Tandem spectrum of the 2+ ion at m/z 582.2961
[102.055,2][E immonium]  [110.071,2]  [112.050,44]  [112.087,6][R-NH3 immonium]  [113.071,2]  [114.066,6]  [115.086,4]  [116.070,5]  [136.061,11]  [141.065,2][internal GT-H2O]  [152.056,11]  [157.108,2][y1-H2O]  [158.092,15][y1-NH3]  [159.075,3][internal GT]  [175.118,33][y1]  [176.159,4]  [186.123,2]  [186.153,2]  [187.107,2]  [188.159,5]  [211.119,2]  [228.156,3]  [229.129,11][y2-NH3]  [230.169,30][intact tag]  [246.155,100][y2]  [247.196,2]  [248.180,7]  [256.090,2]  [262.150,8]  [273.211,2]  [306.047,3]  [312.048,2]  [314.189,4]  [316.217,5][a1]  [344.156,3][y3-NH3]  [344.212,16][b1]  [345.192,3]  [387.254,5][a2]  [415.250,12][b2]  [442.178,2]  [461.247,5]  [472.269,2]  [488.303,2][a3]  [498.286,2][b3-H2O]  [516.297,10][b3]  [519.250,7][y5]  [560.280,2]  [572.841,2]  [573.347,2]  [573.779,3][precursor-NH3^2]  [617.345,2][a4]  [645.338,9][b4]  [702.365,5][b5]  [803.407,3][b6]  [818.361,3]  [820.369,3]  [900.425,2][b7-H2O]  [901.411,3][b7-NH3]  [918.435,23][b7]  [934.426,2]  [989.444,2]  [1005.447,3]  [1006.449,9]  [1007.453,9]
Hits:
#1 [+229.1629]-NATEGTDAR (90%)
PTMs: a TMT 6/10/11-plex tag on the N-terminus
Precursor error: -0.4 ppm
Intensity explained: 64%
Bond coverage: 8 of 8
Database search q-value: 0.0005
Stretches of unproven order: none

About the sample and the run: Enzyme used for proteolysis: trypsin. Precursors were fragmented using HCD.